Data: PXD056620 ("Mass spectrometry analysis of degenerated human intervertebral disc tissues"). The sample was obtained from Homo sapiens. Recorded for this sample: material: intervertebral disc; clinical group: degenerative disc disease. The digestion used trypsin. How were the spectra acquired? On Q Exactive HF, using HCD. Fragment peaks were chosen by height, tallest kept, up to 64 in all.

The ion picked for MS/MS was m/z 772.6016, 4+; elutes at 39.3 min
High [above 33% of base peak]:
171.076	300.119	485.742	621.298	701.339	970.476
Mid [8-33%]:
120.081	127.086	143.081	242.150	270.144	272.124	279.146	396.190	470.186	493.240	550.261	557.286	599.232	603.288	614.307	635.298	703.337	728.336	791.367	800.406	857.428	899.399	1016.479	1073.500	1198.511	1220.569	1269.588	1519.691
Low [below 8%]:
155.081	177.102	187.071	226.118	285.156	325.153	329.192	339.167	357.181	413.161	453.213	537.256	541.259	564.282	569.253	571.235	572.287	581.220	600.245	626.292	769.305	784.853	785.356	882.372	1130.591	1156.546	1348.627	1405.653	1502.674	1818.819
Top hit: GPP(ox)GPAGAP(ox)GPQGFQGNP(ox)GEP(ox)GEP(ox)GVSGPMGPR
Estimated confidence: medium
Ion assignments:
F immonium	120.081
a2	127.086
int P(ox)G-28	143.081
b2	155.081
int P(ox)G	171.076
int GE	187.071
int PQ	226.118
int P(ox)GV	270.144
y5^2	279.146
int P(ox)GE	300.119
b4	325.153
y3	329.192
int P(ox)GPA	339.167
int P(ox)GPQ	396.190
int P(ox)GEP(ox)G	470.186
y10^2	485.742
b6	493.240
y11-18^2	541.259
b7	550.261
y5	557.286
int P(ox)GEP(ox)GV	569.253
int P(ox)GEP(ox)GE	599.232
b8-18	603.288
y6	614.307
b8	621.298
y13-18^2	626.292
y13^2	635.298
y7	701.339
y15^2	728.336
y16^2	784.853
y16^2 13C	785.356
b10	791.367
y8	800.406
y9	857.428
y10	970.476
b12	1016.479
b13	1073.500
y12	1156.546
b14	1220.569
y13	1269.588
b15	1348.627
b16	1405.653
b17-17	1502.674
b17	1519.691